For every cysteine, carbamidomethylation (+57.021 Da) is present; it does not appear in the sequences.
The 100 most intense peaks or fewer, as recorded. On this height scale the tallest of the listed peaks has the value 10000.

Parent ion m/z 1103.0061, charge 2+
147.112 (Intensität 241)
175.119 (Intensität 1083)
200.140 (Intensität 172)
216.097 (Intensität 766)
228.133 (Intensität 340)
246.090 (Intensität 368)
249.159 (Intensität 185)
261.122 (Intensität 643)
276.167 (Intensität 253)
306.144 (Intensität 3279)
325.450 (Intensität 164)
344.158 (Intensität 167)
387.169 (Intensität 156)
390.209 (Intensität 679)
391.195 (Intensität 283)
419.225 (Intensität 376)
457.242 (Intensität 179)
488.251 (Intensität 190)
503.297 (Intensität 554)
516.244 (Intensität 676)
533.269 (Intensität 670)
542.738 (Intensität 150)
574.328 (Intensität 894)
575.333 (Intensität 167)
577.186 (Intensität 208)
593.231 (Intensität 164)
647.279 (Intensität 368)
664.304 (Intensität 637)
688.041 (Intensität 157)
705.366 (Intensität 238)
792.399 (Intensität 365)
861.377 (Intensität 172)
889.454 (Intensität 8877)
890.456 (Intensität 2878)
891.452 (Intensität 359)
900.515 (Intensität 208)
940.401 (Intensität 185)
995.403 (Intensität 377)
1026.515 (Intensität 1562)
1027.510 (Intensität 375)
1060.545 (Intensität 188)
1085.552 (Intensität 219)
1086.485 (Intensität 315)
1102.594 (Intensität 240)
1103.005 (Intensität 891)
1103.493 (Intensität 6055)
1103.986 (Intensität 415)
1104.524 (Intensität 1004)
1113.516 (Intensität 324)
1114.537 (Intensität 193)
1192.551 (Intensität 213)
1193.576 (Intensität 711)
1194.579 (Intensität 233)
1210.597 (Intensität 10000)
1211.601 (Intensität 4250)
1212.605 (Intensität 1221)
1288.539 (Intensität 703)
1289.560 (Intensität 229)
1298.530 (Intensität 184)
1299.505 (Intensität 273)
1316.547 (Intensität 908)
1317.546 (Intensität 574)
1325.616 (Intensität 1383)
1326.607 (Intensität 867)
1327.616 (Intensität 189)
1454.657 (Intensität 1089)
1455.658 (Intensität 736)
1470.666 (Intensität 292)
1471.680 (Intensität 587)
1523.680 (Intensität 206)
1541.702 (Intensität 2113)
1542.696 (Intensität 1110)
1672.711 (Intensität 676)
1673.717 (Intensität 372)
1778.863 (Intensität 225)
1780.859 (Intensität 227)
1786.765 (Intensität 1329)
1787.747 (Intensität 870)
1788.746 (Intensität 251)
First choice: AAYLNMSEDPSHPSMALNTR, probability 99%
PTMs: none
Formula: C92H145N27O32S2
Calculated mass: 2203.9990 Da
Precursor mass error: -0.6 ppm
Intensity explained: 77%
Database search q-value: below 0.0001
Source protein: Chromodomain-helicase-DNA-binding protein 4 (CHD4, Q14839)
Taxon: Homo sapiens
Neutral mass: 2203.998 Da
Fragment annotation: [(1210.597, "y11"), (889.454, "y8"), (1211.601, "y11 13C"), (306.144, "b3"), (890.456, "y8 13C"), (1541.702, "y14"), (1026.515, "y9"), (1325.616, "y12"), (1786.765, "y16"), (1212.605, "y11 13C2"), (1542.696, "y14 13C"), (1454.657, "y13"), (175.119, "y1"), (1316.547, "b12"), (574.328, "y5"), (1103.005, "precursor(2+)"), (216.097, "internal NT"), (1455.658, "y13 13C"), (1193.576, "y11-17"), (390.209, "y3"), (516.244, "b5-17"), (1672.711, "y15"), (533.269, "b5"), (664.304, "b6"), (1317.546, "b12 13C"), (503.297, "y4"), (995.403, "b9"), (419.225, "b4"), (1027.510, "y9 13C"), (1673.717, "y15 13C"), (246.090, "internal NM"), (647.279, "b6-17"), (792.399, "y7"), (891.452, "y8 13C2"), (228.133, "internal LN"), (391.195, "internal YLN"), (1299.505, "b12-17"), (276.167, "y2"), (705.366, "y6"), (1194.579, "y11-17 13C"), (1523.680, "y14-18"), (1298.530, "b12-18"), (200.140, "internal LN-28"), (575.333, "y5 13C"), (387.169, "internal PSMA")]

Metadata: Species sampled: Homo sapiens. Conditions of this sample: material: primary meningeal cells; extract: tryptic digest, total proteome. Protein cleavage by trypsin. Which instrument? Q Exactive HF.